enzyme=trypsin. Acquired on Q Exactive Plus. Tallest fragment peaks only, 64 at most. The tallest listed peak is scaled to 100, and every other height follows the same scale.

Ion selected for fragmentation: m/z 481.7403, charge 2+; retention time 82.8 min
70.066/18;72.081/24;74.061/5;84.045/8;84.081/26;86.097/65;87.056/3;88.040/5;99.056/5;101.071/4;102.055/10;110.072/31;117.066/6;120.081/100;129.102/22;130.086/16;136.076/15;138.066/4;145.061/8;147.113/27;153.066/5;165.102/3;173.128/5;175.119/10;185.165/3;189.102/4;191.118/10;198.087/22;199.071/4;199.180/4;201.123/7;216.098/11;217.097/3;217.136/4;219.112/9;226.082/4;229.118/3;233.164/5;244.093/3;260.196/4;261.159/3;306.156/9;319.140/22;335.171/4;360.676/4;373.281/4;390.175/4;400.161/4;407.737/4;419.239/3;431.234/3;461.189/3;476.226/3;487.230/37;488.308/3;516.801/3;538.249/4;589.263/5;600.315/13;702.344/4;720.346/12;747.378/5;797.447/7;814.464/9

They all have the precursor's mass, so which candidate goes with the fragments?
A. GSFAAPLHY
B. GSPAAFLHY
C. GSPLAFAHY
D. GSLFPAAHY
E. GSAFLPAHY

GSAFLPAHY (E). Series b and y, matched ions: 3 for A, 2 for B, 3 for C, 3 for D and 7 for E.

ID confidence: high, 99%
Annotated peaks: y2 +HY 319.14, y3 +A 390.18, y4 +P 487.23, y5 +L 600.32, y6 +F 747.38, b2 +GS 145.06, b3 +A 216.10, b3-H2O 198.09, a2 117.07, internal AF-CO 191.12, internal AF 219.11, internal FL-CO 233.16, internal FL 261.16, internal PAH 306.16, internal LPAH 419.24, imm. P 70.07, imm. L/I 86.10, imm. H 110.07, imm. F 120.08, imm. Y 136.08